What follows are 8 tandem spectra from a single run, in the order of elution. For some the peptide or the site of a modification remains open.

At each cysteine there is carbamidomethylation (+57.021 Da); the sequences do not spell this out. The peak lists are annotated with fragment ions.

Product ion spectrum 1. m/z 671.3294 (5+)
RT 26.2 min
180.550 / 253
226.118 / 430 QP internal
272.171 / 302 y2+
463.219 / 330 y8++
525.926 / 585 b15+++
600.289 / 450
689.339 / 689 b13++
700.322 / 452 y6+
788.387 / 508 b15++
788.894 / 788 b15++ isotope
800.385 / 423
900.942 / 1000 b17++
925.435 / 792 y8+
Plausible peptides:
1) RPADGGAHRFPSQPTPQPGPQFTPQPSDEPR (possible, 60%)

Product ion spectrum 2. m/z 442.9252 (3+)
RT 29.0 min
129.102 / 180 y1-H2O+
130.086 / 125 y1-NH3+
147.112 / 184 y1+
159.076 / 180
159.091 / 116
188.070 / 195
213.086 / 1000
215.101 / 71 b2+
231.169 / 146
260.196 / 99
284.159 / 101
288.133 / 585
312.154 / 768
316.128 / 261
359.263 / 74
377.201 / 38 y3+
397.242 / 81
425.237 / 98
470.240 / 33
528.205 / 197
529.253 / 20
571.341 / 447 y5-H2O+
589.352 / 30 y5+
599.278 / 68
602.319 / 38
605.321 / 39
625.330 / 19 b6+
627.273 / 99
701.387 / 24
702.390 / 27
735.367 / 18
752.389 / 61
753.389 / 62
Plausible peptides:
1) DVKPANILVTEK (probable, 90%)
Chemical formula: C59H103N15O19
Cleavages seen: 5 of 11

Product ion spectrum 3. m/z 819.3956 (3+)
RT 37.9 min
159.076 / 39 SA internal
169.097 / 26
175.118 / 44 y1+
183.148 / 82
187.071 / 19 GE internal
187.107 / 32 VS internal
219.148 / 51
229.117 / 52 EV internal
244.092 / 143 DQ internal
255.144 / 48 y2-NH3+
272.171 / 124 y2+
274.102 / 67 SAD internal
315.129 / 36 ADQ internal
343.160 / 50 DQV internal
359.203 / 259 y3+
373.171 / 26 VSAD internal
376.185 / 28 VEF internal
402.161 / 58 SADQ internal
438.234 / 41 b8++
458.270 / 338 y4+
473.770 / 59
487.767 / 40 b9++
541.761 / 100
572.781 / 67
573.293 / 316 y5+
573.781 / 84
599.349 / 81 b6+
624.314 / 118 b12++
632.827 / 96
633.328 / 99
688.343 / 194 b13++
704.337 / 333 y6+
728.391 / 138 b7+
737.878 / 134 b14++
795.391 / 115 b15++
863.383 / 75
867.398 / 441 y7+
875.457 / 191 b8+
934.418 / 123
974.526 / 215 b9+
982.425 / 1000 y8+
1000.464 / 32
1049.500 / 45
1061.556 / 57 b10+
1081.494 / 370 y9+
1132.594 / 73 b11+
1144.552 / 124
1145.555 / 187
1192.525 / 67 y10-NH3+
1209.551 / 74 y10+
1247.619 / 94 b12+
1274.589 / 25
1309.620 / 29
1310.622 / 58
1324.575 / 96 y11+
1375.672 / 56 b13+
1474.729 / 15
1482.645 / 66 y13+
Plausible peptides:
1) KKGGEVEFVSADQVDYMDVSPR (confident, 99%)
Chemical formula: C106H166N28O37S
Cleavages seen: 16 of 21
Likely co-fragmented peptide: PAKTDPADLGDVEPLADDTASQAR, 3+, precursor 818.40. Ions: b2+ 169.10, y6+ 633.33, y8+ 863.38, y9+ 934.42, y11+ 1144.55, b13+ 1309.62

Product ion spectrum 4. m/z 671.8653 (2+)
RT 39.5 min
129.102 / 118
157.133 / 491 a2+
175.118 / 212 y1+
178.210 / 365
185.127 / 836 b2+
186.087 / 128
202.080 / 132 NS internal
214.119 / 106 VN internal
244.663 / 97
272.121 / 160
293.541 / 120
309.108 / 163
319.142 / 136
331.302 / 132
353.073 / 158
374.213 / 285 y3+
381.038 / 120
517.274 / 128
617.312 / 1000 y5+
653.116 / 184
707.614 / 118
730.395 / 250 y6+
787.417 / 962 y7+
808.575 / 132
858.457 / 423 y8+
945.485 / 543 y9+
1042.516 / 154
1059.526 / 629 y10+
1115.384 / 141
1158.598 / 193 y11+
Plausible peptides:
1) ALVNSAGIGWAQR (confident, 99%)
Chemical formula: C59H95N19O17
Cleavages seen: 9 of 12

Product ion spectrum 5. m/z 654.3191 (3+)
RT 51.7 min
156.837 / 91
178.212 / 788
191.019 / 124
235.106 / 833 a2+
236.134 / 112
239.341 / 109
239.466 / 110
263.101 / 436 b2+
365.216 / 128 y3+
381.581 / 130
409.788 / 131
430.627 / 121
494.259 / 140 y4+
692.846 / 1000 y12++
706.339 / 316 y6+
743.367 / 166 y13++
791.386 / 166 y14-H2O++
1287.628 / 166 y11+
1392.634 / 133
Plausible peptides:
1) DFVNTPPSHLFPDEFAK (probable, 90%)
Chemical formula: C92H129N21O27
Cleavages seen: 7 of 16

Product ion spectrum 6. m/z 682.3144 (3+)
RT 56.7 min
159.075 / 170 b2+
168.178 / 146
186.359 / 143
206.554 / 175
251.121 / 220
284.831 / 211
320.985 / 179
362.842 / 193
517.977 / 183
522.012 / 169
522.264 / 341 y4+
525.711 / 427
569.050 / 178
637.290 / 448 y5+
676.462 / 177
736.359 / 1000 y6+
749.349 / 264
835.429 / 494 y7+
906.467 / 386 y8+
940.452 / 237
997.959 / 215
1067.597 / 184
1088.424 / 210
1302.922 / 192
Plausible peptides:
1) SAVACDYETAAAVVDFAER (probable, 90%)
Chemical formula: C87H133N23O32S
Cleavages seen: 6 of 18

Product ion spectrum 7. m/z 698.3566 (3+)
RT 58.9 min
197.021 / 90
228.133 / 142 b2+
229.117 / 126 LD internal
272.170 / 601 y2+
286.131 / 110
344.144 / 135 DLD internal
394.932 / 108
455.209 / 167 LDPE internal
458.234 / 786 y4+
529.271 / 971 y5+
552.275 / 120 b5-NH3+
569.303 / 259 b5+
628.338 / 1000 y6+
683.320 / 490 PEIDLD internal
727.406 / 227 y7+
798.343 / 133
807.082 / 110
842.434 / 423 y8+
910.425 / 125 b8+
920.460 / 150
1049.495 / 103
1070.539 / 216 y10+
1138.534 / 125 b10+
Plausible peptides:
1) NLNNLDPEIDLDVVAGEPR (confident, 99%)
Chemical formula: C89H145N25O33
Cleavages seen: 11 of 18

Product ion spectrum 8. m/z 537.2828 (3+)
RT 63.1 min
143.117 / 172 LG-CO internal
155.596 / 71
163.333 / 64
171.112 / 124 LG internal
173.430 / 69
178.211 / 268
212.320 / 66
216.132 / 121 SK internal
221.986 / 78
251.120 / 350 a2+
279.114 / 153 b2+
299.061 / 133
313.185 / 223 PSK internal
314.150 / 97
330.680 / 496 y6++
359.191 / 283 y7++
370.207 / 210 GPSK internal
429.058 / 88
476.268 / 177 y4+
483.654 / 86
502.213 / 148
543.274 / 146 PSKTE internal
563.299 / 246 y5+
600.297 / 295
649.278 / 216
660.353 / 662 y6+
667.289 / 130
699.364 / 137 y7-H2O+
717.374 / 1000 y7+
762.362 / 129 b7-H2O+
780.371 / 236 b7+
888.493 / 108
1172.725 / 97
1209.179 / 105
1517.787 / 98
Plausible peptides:
1) MFLSMLGIGPSKTEV (probable, 90%)
Chemical formula: C72H120N16O21S2
Cleavages seen: 6 of 14

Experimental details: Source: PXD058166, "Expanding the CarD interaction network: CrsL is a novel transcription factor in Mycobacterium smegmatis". Derived from Mycolicibacterium smegmatis. The sample: material: cells; genotype: CarD-FLAG; treatment: anhydrotetracycline induction; dose: 1 ng/mL anhydrotetracycline; time: stationary phase (24 h); medium: Middlebrook 7H9 with 0.2% glycerol and 0.05% Tween 80; extract: anti-FLAG immunoprecipitation eluate. The proteins underwent trypsin digestion. Instrument: Orbitrap Fusion Lumos; fragmentation: HCD.